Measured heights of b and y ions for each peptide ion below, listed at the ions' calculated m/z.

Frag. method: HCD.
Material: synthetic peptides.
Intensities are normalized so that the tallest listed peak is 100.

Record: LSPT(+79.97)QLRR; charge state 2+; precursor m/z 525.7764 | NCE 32
175.119	82	y1
201.123	40	b2
286.685	37	y4²⁺
331.220	7	y2
425.718	100	y6²⁺
444.304	11	y3
469.234	55	y7²⁺
572.363	27	y4
850.430	42	y6
937.461	25	y7

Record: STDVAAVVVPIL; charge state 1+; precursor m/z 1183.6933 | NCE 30
304.114	8	b3
342.239	19	y3
403.182	19	b4
441.307	8	y4
474.219	22	b5
545.257	72	b6
644.325	100	b7
743.393	47	b8
842.462	6	b9

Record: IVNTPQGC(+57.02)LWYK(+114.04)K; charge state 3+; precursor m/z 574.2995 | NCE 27
147.113	18	y1
213.160	28	b2
327.203	9	b3
389.251	17	y2
428.250	10	b4
552.314	37	y3
647.324	100	y9²⁺
697.848	29	y10²⁺
738.393	32	y4
754.869	20	y11²⁺
804.404	26	y12²⁺
851.477	12	y5
870.414	7	b8
1068.530	11	y7
1293.641	16	y9

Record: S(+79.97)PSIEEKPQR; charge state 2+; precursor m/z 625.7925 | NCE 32
175.119	13	y1
265.058	13	b2
303.178	2	y2
329.188	3	y5²⁺
352.090	6	b3
393.709	4	y6²⁺
400.230	54	y3
450.251	32	y7²⁺
493.767	40	y8²⁺
528.325	32	y4
542.293	83	y9²⁺
657.368	41	y5
786.410	100	y6
899.495	68	y7
986.527	15	y8

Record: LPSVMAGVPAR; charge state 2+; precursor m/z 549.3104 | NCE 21
175.119	2	y1
211.144	15	b2
298.176	9	b3
343.209	24	y3
351.192	4	y7²⁺
397.245	20	b4
442.277	6	y4
444.242	5	y9²⁺
492.768	100	y10²⁺
499.299	41	y5
528.285	18	b5
570.336	39	y6
599.322	19	b6
656.344	4	b7
701.376	53	y7
755.412	15	b8
800.445	11	y8
887.477	35	y9
984.530	4	y10

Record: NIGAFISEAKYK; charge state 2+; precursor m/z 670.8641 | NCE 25
147.113	2	y1
228.134	39	b2
285.156	14	b3
310.176	8	y2
356.193	14	b4
438.271	2	y3
503.261	7	b5
509.308	6	y4
557.301	33	y10²⁺
613.843	11	y11²⁺
616.345	5	b6
638.351	2	y5
725.383	24	y6
838.467	16	y7
985.535	35	y8
1056.572	11	y9
1113.594	100	y10

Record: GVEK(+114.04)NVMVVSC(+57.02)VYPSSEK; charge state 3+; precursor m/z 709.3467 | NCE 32
147.113	9	y1
157.097	6	b2
274.140	2	y5²⁺
276.155	2	y2
286.140	5	b3
363.187	8	y3
450.219	10	y4
485.221	3	y8²⁺
486.253	7	b8²⁺
528.278	6	b4
547.272	100	y5
642.321	7	b5
708.852	10	b12²⁺
710.336	53	y6
741.389	24	b6
809.404	27	y7
872.429	27	b7
969.435	17	y8
971.498	32	b8
1056.467	48	y9
1070.566	6	b9
1155.535	16	y10
1254.604	6	y11